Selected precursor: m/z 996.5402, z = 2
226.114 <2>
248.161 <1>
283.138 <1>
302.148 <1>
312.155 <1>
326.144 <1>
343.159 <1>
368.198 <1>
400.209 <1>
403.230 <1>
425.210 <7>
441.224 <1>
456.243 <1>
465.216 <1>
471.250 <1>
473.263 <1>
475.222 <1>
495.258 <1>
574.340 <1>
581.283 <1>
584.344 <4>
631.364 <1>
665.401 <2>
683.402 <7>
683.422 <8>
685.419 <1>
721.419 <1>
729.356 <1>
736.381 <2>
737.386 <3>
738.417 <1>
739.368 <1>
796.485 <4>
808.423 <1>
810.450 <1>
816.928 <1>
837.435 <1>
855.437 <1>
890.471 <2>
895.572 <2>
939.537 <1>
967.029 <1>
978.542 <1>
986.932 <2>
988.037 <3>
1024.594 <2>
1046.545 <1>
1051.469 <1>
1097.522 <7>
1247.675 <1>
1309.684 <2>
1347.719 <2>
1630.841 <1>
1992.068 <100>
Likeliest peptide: VLAGDKVLVEMTPYDLTK (confidence 99%)
Formula: C90H150N20O28S; Monoisotopic mass: 1991.0649 Da; Bonds covered: 10 of 17; Protein match: Translation initiation factor IF-1 (infA, Q9A5V4); Protein positions: 47-64; Organism: Caulobacter vibrioides; Precursor neutral mass: 1991.066 Da; Order not shown by the fragments: V1-L2, A3-D5, P13-L16, T17-K18
Ions assigned: y2+ = 248.16; y6+ = 736.38; y7+ = 837.44; y9+ = 1097.52; y11+ = 1309.68; y16++ = 890.47; b5+ = 456.24; b6+ = 584.34; b7+ = 683.40; b8+ = 796.49; b9+ = 895.57; b10+ = 1024.59; b7-H2O+ = 665.40; prec-NH3++ = 988.04; prec+ = 1992.07

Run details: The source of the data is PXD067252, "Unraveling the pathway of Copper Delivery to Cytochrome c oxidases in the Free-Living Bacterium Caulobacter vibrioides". Organism(s): Caulobacter vibrioides NA1000. Recorded for this sample: strain: NA1000; material: whole cells. The digesting enzyme was trypsin. The mass spectrometer used for acquisition was timsTOF Pro.